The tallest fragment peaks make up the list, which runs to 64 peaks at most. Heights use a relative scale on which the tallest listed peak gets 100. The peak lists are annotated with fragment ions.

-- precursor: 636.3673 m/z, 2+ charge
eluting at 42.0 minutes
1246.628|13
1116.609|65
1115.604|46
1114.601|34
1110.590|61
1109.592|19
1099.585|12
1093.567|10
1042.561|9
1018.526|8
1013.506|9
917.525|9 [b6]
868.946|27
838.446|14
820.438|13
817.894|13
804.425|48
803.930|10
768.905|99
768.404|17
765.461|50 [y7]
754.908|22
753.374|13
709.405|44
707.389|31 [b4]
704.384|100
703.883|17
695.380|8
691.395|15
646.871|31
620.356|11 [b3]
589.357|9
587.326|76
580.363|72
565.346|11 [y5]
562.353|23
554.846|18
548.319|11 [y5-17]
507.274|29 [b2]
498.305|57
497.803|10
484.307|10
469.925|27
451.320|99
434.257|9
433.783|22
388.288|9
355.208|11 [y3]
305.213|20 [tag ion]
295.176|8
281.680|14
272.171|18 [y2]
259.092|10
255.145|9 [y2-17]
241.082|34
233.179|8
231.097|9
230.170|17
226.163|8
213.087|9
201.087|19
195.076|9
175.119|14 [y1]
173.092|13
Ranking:
#1 (+304.21)-SDISPLT(-18.01)PR, probability 40%

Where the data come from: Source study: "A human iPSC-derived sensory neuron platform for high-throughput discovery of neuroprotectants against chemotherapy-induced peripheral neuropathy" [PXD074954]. Sample organism: Homo sapiens. Sample details: run type: fraction series; extract: Fe-NTA phosphopeptide enrichment; fraction: 21. Protease for the digest: trypsin. Acquired on Orbitrap Ascend with HCD.